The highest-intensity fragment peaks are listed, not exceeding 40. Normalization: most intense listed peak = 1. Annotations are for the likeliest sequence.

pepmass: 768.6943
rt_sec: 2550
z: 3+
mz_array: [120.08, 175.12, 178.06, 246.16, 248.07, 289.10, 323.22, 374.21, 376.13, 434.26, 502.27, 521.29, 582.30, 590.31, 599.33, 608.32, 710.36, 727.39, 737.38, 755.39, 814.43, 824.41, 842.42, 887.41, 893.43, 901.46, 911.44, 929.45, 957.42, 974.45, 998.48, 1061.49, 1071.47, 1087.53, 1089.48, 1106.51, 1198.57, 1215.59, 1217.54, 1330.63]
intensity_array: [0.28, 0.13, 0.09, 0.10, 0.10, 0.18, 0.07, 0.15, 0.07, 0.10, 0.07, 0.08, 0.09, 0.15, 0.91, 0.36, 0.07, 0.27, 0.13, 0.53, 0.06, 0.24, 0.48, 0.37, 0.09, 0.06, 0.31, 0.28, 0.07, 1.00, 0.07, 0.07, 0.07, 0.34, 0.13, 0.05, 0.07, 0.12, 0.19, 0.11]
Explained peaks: 175.12 [y_1]; 246.16 [y_2]; 374.21 [y_4]; 502.27 [y_5]; 599.33 [y_6]; 727.39 [y_7]; 887.41 [y_8]; 974.45 [y_9]; 1087.53 [y_10]; 1215.59 [y_11]; 434.26 [b_1]; 521.29 [b_2]; 608.32 [b_3]; 755.39 [b_4]; 842.42 [b_5]; 929.45 [b_6]; 1089.48 [b_7]; 1217.54 [b_8]; 1330.63 [b_9]; 582.30 [y_6-NH3]; 710.36 [y_7-NH3]; 957.42 [y_9-NH3]; 1198.57 [y_11-NH3]; 590.31 [b_3-H2O]; 737.38 [b_4-H2O]; 824.41 [b_5-H2O]; 911.44 [b_6-H2O]; 1071.47 [b_7-H2O]; 814.43 [a_5]; 901.46 [a_6]; 1061.49 [a_7]; 248.07 [internal SC(+57.02)]; 289.10 [internal C(+57.02)Q]; 376.13 [internal SC(+57.02)Q]; 120.08 [imm(F)]
Proposed peptide: (+304.21)-ESSFSSC(+57.02)QLSC(+57.02)QPQGAAR
P(correct): 0.99
PTMs: a TMTpro tag on the N-terminus, carbamidomethylation on C7 and carbamidomethylation on C11 | Molecular formula: C87[13C]7H151N27[15N]2O34S2 | Theoretical neutral mass: 2303.0595 Da | Matched intensity: 95% | Backbone bonds with an ion: 16 of 17 | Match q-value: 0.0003 | Neutral mass: 2303.061 Da

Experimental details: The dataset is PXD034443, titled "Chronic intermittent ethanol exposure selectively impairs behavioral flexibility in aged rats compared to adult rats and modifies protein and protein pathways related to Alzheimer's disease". The specimen is from Rattus norvegicus. Sample details: material: hippocampus; time: aged (70 weeks old at start); tmt mix: ethanol gavage and water gavage rats; fraction: 18. Proteins were digested with trypsin. Instrument of acquisition: Q Exactive HF.